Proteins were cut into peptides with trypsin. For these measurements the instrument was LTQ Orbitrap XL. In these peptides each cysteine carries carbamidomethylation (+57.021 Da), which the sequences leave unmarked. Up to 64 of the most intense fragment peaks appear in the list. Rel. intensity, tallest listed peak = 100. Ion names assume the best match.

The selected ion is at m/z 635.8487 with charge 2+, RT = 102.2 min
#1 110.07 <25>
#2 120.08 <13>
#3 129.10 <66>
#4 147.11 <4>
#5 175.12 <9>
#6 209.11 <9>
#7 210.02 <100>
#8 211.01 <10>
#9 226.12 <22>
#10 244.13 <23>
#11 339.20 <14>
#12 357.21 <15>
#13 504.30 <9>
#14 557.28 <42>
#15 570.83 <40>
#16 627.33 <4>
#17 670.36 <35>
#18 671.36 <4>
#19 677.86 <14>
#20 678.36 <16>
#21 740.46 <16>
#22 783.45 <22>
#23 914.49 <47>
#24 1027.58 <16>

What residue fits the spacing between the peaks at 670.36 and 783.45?
Spacing 113.09 -> leucine or isoleucine (L/I), residue mass 113.08.

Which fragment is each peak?
175.12 y1 +R | 557.28 y6 | 670.36 y7 +L | 783.45 y8 +I | 914.49 y9 +M | 1027.58 y10 +I | 244.13 b2 +DK | 357.21 b3 +I | 226.12 b2-H2O | 339.20 b3-H2O | 627.33 p-NH3(2+)

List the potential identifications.
DKIMILGGGPNR
Confidence: very strong, 99%

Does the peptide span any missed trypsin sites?
The number of missed sites is 1: after K2.

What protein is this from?
Carbamoyl phosphate synthase large chain (carB, Q88DU6), residues 559 to 570.